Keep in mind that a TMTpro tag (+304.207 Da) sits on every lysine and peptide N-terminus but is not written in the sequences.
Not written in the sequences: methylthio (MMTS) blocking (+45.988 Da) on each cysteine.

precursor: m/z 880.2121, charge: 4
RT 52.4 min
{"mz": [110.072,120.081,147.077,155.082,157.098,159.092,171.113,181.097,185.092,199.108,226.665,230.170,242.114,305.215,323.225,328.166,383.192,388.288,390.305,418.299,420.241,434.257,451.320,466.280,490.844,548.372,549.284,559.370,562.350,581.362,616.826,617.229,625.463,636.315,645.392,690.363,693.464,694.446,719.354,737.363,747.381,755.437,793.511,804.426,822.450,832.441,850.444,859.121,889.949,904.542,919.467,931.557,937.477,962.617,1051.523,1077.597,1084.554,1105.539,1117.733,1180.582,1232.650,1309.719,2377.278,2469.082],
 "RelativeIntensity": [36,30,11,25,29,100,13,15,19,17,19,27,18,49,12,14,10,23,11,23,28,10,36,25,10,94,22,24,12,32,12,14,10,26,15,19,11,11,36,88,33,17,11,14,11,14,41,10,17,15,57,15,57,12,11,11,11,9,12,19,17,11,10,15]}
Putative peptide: DESTISWGPSPTFGELGYGDHKPK [0.99]
Chemical formula: C141[13C]21H244N32[15N]6O48; Calculated mass: 3516.8347 Da; Matched intensity: 67%; Bond coverage: 14 of 23; Taxon: Homo sapiens; Specificity: one end was not made by the enzyme; Residues the ladder does not order: W7-G8, P9-S10, P11-L16, G17-Y18, G19-D20
Labelled peaks: 110.07 = imm H, 120.08 = imm F, 155.08 = GP internal, 157.10 = PS-28 internal, 159.09 = imm W, 171.11 = LG internal, 181.10 = PT-18 internal, 185.09 = PS internal, 199.11 = PT internal, 242.11 = GPS internal, 305.22 = whole tag, 383.19 = PSPT internal, 420.24 = b1, 451.32 = y1, 490.84 = y3^2, 548.37 = y2, 549.28 = b2, 559.37 = y4^2, 636.32 = b3, 645.39 = y6^2, 719.35 = b4-18, 737.36 = b4, 755.44 = y8^2, 822.45 = a5, 832.44 = b5-18, 850.44 = b5, 919.47 = b6-18, 937.48 = b6, 1077.60 = y14^2, 1105.54 = b7-18, 1117.73 = y4, 1180.58 = b8, 2377.28 = y17-18

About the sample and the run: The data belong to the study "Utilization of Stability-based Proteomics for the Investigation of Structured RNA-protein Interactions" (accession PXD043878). The sample analysed here came from Homo sapiens. The sample: strain: LNCaP; material: nuclear lysate. Digestion: trypsin. The peptide ions were fragmented by HCD; the mass spectrometer was Orbitrap Exploris 480.